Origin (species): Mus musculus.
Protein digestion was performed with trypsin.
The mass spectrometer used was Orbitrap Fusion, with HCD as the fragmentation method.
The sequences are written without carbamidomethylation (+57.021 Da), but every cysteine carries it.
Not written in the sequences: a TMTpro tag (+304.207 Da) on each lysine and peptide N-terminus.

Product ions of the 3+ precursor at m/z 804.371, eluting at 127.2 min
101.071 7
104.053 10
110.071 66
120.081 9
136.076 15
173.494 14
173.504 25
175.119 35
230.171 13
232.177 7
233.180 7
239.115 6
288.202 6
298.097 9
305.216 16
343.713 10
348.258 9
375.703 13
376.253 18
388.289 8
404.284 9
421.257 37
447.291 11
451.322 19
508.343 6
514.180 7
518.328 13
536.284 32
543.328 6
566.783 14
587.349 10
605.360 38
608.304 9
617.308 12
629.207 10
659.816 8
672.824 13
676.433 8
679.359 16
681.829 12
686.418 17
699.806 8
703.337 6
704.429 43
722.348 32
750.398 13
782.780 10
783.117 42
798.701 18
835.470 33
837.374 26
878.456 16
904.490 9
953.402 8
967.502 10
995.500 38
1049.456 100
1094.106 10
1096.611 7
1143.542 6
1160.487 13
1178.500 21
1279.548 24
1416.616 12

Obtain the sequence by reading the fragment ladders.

The uncharged mass of the precursor at m/z 804.371 (3+) is 2410.091 Da.

We read the y series from the C-terminus, starting from water plus a proton (19.018):
y1 175.119: +156.101 = R
y3 421.257: +246.138 = tentatively F + V, order unknown
y4 536.284: +115.027 = D
y ion 722.348: +186.064 = tentatively W, or A + D, or E + G, order unknown
y ion 837.374: +115.026 = D
y ion 1049.456: +212.082 = tentatively D + P, order unknown
y ion 1178.500: +129.044 = E
y ion 1279.548: +101.048 = T
y ion 1416.616: +137.068 = H
End of the y ladder to MH+: 994.48 = a gap, left open

Starting from a proton (1.007), the b series reads from the N-terminus:
b1 376.253: +375.246 = A with the terminal +304.21
b2 447.291: +71.038 = A
b3 518.328: +71.037 = A
b4 605.360: +87.032 = S
b5 704.429: +99.069 = V
b6 835.470: +131.041 = M
b7 995.500: +160.030 = C(+57.02)

What the steps support is AAASVMCHTE{212.082}D{186.064}D{246.138}R; they leave the rest open.

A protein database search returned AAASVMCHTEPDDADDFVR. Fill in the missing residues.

212.082 = PD (calculated 212.080)
186.064 = AD (calculated 186.064)
246.138 = FV (calculated 246.137)
The peptide's calculated mass is 2410.085 Da.

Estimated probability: 0.99
Fragment assignments: 104.053 is imm(M); 110.071 is imm(H); 120.081 is imm(F); 175.119 is y1; 239.115 is int HT; 298.097 is int CH; 305.216 is intact tag; 348.258 is a1; 376.253 is b1; 421.257 is y3; 447.291 is b2; 514.180 is int PDDAD; 518.328 is b3; 536.284 is y4; 566.783 is b8²⁺; 587.349 is b4-H2O; 605.360 is b4; 608.304 is b9-H2O²⁺; 617.308 is b9²⁺; 629.207 is int PDDADD; 672.824 is b10-H2O²⁺; 676.433 is a5; 681.829 is b10²⁺; 686.418 is b5-H2O; 699.806 is y12-H2O²⁺; 704.429 is b5; 722.348 is y6; 798.701 is p-NH3³⁺; 835.470 is b6; 837.374 is y7; 967.502 is a7; 995.500 is b7; 1049.456 is y9; 1160.487 is y10-H2O; 1178.500 is y10; 1279.548 is y11; 1416.616 is y12